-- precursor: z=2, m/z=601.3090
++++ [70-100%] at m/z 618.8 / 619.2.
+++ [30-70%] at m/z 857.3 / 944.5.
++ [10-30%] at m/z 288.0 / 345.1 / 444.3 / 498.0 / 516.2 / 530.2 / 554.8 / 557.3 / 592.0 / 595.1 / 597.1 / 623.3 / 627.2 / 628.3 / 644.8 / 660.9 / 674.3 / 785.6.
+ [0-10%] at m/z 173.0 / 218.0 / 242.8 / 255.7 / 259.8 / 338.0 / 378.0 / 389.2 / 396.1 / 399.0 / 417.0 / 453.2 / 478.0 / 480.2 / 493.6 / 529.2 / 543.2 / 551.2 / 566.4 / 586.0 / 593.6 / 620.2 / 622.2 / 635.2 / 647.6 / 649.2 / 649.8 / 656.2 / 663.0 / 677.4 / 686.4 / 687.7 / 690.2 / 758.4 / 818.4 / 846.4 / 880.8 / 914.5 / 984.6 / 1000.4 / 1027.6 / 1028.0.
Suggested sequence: TGEEVEIVGIR (0.99)
Theoretical neutral mass: 1200.6350 Da; Precursor error: -26.3 ppm; Intensity explained: 21%; Bonds covered: 7 of 10; Organism: Desulfobacula toluolica
Marked peaks: {"345.1": "y3", "444.3": "y4", "557.3": "y5", "686.4": "y6", "914.5": "y8", "288.0": "b3", "417.0": "b4", "516.2": "b5", "857.3": "b8", "1027.6": "b10", "399.0": "b4-H2O", "627.2": "b6-H2O", "389.2": "a4"}

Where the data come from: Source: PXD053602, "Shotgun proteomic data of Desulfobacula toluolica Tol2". Sampled organism(s): Desulfobacula toluolica Tol2. The sample: strain: Tol2; material: cells. Digestion enzyme: trypsin. The instrument was Bruker Daltonics amaZon series. Fragment tolerance: 0.5 m/z.